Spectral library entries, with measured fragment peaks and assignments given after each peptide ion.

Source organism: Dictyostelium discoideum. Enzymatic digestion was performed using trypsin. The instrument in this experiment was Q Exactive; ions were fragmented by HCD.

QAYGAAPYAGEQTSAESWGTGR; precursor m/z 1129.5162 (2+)
(175.119, 23) (y1),
(232.140, 45) (y2),
(233.129, 202) (internal PY-CO),
(261.124, 150) (internal PY),
(332.161, 218) (internal APY),
(346.141, 265) (b3-NH3),
(362.233, 244),
(390.213, 249) (y4),
(403.162, 1000) (b4-NH3),
(403.211, 41),
(446.203, 184),
(474.200, 746) (b5-NH3),
(518.227, 173) (internal PYAGE),
(545.238, 395) (b6-NH3),
(576.295, 98) (y5),
(646.290, 134) (y6-NH3),
(663.322, 266) (y6),
(681.635, 36),
(747.332, 43),
(792.368, 183) (y7),
(840.373, 38) (y16-NH3²⁺),
(840.879, 50) (y16-NH3²⁺+i),
(848.885, 388) (y16²⁺),
(863.403, 122) (y8),
(884.398, 41) (y17²⁺),
(884.905, 112),
(950.431, 249) (b10),
(1034.458, 40) (y10-NH3),
(1051.484, 227) (y10),
(1179.550, 230) (y11),
(1308.591, 93) (b13),
(1348.566, 46) (y13-NH3),
(1365.610, 551) (y13),
(1436.652, 271) (y14),
(1437.640, 330),
(1600.717, 101),
(1696.769, 946) (y16),
(1767.793, 47) (y17)
Certainty: 99%

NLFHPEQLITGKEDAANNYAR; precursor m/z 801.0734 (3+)
(175.119, 122) (y1),
(183.113, 124),
(186.124, 160) (internal GK),
(200.140, 765) (a2),
(209.093, 370),
(226.119, 364),
(228.135, 418) (b2),
(235.121, 102) (internal HP),
(243.146, 386),
(285.136, 285) (internal FH),
(338.219, 120),
(346.211, 103),
(355.161, 620) (internal PEQ),
(356.231, 493),
(362.461, 393),
(362.509, 166),
(375.203, 304) (b3),
(433.713, 117) (b7²⁺),
(468.248, 485) (internal PEQL),
(474.273, 132),
(484.270, 332) (a4),
(512.264, 548) (b4),
(576.284, 104) (y10²⁺),
(637.304, 253) (y5),
(658.392, 274),
(670.337, 123),
(676.343, 105) (y18³⁺),
(708.344, 402) (y6),
(729.025, 110),
(748.892, 263),
(773.424, 126),
(774.422, 133),
(779.382, 942) (y7),
(784.404, 103),
(791.913, 294),
(792.908, 313),
(795.401, 106) (p-NH3³⁺),
(802.941, 293),
(832.419, 104) (y15²⁺),
(866.420, 465) (b7),
(894.408, 825) (y8),
(897.446, 130),
(902.467, 321),
(903.456, 121),
(936.966, 298) (y17-NH3²⁺),
(945.476, 941) (y17²⁺),
(979.510, 607) (b8),
(1005.479, 135) (y18-NH3²⁺),
(1014.000, 154) (y18²⁺),
(1014.499, 306) (y18²⁺+i),
(1015.013, 229),
(1016.548, 248),
(1023.448, 844) (y9),
(1088.528, 120),
(1092.588, 130) (b9),
(1130.566, 281),
(1151.561, 109) (y10),
(1208.572, 617) (y11),
(1244.620, 681),
(1309.613, 1000) (y12),
(1357.696, 394),
(1358.703, 515),
(1422.700, 139) (y13),
(1423.707, 271)
Certainty: 99%

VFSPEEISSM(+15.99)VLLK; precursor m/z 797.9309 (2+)
(120.082, 696) (F immonium),
(129.103, 127) (y1-H2O),
(130.087, 68) (y1-NH3),
(133.087, 81),
(136.076, 101),
(143.119, 85),
(147.113, 239) (y1),
(157.098, 77) (internal SP-CO),
(172.072, 98),
(185.093, 105) (internal SP),
(197.128, 59),
(199.109, 342) (internal PE-CO),
(201.124, 58) (internal IS),
(210.089, 53),
(215.140, 55),
(219.150, 1000) (a2),
(227.104, 584) (internal PE),
(229.121, 57),
(235.109, 80) (internal FS),
(247.145, 781) (b2),
(255.109, 61),
(259.093, 101) (internal EE),
(260.198, 212) (y2),
(296.125, 261) (internal SPE-H2O),
(314.137, 231) (internal SPE),
(334.177, 134) (b3),
(345.100, 75),
(356.147, 690) (internal PEE),
(360.386, 115),
(373.282, 115) (y3),
(421.174, 96) (internal SSM(+15.99)V),
(443.180, 254) (internal SPEE),
(469.231, 273) (internal PEEI),
(528.272, 84),
(556.261, 131) (internal PEEIS),
(599.341, 283) (y11-CH4SO²⁺),
(622.334, 97) (y11-H2O²⁺),
(631.339, 600) (y11²⁺),
(631.844, 656) (y11²⁺+i),
(674.857, 238) (y12²⁺),
(706.423, 243) (y6),
(711.221, 279),
(729.451, 307) (y7-CH4SO),
(758.410, 91),
(793.452, 778) (y7),
(842.536, 246) (y8-CH4SO),
(906.539, 462) (y8),
(932.470, 93),
(933.494, 128),
(971.577, 297) (y9-CH4SO),
(1002.044, 89),
(1002.530, 120),
(1035.574, 362) (y9),
(1036.586, 369) (y9+i),
(1046.576, 95),
(1100.628, 99) (y10-CH4SO),
(1164.611, 210) (y10),
(1165.629, 248),
(1197.675, 292) (y11-CH4SO),
(1261.676, 409) (y11),
(1284.725, 214),
(1301.786, 91),
(1348.706, 221) (y12),
(1349.738, 219)
Certainty: 99%